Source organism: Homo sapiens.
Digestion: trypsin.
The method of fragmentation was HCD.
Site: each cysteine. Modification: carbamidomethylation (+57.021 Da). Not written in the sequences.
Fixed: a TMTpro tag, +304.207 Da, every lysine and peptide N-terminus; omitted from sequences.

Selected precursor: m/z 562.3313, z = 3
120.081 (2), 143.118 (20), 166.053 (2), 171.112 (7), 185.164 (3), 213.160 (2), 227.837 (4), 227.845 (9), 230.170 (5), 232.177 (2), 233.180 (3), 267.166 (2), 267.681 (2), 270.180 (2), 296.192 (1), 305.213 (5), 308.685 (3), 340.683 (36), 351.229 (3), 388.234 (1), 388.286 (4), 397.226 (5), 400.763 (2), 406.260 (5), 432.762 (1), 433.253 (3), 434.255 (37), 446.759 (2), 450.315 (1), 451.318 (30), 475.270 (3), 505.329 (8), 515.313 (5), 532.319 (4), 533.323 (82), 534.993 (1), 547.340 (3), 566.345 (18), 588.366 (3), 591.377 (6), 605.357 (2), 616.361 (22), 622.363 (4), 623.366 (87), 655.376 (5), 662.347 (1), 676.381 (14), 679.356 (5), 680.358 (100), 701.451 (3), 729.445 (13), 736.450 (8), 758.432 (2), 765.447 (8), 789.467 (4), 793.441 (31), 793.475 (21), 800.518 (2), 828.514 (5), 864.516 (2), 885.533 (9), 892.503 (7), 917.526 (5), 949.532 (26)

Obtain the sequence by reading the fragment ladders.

Precursor (3+) at m/z 562.3313: neutral mass 1683.972 Da.

y series (read from the C-terminus; start 19.018, water plus a proton):
y1 451.318: +432.300 = K(+304.21)
y2 566.345: +115.027 = D
y3 623.366: +57.021 = G
y4 736.450: +113.084 = L/I
y5 793.475: +57.025 = G
Beyond the last y ion, up to the whole peptide (MH+): 891.50 = residues not identified by this step

b series (read from the N-terminus; start 1.007, a proton):
b1 434.255: +433.248 = E with the terminal +304.21
b2 533.323: +99.068 = V
b3 680.358: +147.035 = M(+15.99)
b4 793.441: +113.083 = L/I
b5 892.503: +99.062 = V
b6 949.532: +57.029 = G

The peptide comes out as EVM[Oxidation]LVGIGDK, calculated mass 1683.973 Da. Caveat: nothing in these steps tells L from I.

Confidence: 0.99
Annotation:
b(3): 680.358
y(3): 623.366
b(2): 533.323
b(1): 434.255
b(4): 793.441
y(1): 451.318
b(6): 949.532
b(3)-CH4SO: 616.361
y(5): 793.475
int GI-CO: 143.118
y(2): 566.345
b(4)-CH4SO: 729.445
b(6)-CH4SO: 885.533
a(2): 505.329
a(4): 765.447
y(4): 736.450
b(5): 892.503
int GI: 171.112
a(1): 406.260
b(2)-H2O: 515.313
cleaved tag: 305.213
b(5)-CH4SO: 828.514
int LV-CO: 185.164
int LVG: 270.180
a(5): 864.516
int LV: 213.160
y(3)-H2O: 605.357
y(5)-H2O^2: 388.234
b(3)-H2O: 662.347